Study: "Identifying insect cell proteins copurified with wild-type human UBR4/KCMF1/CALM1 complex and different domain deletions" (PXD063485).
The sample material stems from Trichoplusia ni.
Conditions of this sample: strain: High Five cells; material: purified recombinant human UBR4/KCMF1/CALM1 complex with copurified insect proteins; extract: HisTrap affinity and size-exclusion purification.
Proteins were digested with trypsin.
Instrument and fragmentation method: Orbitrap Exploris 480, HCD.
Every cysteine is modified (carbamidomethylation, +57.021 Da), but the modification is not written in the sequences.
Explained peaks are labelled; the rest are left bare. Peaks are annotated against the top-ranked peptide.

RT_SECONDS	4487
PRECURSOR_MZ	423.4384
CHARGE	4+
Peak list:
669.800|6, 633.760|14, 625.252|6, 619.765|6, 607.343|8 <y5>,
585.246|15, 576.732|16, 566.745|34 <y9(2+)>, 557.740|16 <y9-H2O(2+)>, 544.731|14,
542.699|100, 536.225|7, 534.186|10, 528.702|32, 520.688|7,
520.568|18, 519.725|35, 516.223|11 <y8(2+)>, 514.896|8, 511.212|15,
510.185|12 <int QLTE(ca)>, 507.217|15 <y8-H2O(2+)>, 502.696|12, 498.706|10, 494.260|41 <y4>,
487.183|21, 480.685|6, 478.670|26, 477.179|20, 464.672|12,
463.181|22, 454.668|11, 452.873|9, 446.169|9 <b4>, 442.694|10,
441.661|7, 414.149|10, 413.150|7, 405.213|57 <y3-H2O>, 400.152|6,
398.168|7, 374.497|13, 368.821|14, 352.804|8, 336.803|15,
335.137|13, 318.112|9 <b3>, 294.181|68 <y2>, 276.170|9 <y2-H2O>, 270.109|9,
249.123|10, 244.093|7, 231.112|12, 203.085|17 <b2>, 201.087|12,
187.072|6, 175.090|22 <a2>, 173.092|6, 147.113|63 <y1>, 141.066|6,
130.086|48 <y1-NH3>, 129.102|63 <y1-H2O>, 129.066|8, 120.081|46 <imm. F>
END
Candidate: MADQLTEEQIAEFK with a calcium ion in place of two protons (+37.947 Da); the site is not settled
Assignment confidence: good